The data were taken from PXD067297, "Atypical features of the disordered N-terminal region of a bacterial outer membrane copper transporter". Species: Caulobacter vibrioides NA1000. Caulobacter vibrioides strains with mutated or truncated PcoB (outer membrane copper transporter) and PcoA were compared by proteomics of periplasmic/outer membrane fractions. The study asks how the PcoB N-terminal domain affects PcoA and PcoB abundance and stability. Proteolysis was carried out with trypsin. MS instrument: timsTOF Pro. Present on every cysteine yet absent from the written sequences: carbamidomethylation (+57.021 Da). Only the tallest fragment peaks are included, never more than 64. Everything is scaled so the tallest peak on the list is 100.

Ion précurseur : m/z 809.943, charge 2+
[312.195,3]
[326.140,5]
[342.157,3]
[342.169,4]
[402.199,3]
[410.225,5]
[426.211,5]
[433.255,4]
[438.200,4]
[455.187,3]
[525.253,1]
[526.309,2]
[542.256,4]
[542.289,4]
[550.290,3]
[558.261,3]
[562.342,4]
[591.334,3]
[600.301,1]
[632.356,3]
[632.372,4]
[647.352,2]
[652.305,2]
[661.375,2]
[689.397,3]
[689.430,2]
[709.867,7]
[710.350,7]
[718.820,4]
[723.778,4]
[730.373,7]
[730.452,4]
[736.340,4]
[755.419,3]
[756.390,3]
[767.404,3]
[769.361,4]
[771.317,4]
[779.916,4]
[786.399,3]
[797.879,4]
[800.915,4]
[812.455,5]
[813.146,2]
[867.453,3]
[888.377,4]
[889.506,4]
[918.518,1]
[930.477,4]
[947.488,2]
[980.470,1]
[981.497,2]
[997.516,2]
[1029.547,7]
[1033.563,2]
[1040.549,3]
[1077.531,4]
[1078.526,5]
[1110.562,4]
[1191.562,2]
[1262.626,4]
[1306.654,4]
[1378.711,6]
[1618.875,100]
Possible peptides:
1. AKLNYVTVGSNDLPK - fairly high
Chemical formula: C72H119N19O23; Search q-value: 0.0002; Protein: Glyoxalase family protein (CCNA_00157, A0A0H3C5B2); Position in protein: 2-16; Measured neutral mass: 1617.871 Da
Peaks accounted for: 1618.875 parent; 1029.547 y10; 730.373 y7; 930.477 y9; 1262.626 b12; 1306.654 y12; 889.506 b8; 689.397 b6; 1033.563 b10